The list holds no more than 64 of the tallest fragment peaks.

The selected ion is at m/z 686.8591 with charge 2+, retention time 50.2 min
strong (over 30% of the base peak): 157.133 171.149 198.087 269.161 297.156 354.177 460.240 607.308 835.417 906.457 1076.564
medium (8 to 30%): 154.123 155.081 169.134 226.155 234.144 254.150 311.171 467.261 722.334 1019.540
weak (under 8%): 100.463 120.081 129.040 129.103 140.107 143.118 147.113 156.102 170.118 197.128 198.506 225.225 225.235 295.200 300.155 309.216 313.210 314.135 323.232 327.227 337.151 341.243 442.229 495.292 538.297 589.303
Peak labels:
y1+ +K: 147.113
y2+ +S: 234.144
y4+ +PE: 460.240
y5+ +F: 607.308
y6+ +D: 722.334
y7+ +I: 835.417
y8+ +A: 906.457
y9+ +L: 1019.540
y10+ +G: 1076.564
b2+ +[Carbamyl]-GP: 198.087
b3+ +V: 297.156
b4+ +G: 354.177
b5+ +L: 467.261
b6+ +A: 538.297
y1-H2O+: 129.103
y4-H2O+: 442.229
y5-H2O+: 589.303
a3+: 269.161
int(PV-CO): 169.134
int(PV): 197.128
int(PVG): 254.150
int(AID): 300.155
int(PES): 314.135
imm. F: 120.081
Possible peptides:
1) [Carbamyl]-GPVGLAIDFPESK	0.90
Modified residues: carbamylation on the N-terminus | Chemical formula: C62H97N15O20 | Theoretical neutral mass: 1371.7034 Da | Precursor mass error: +0.2 ppm | Backbone bonds with an ion: 10 of 12 | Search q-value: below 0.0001 | Observed mass: 1371.704 Da

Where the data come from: The origin of the sample is Mus musculus. Experimental condition: strain: NIH3T3; material: cell lysate; extract: biotinylated 20(S)-hydroxycholesterol probe pulldown. Protease used: trypsin. Fragment ions were generated by HCD.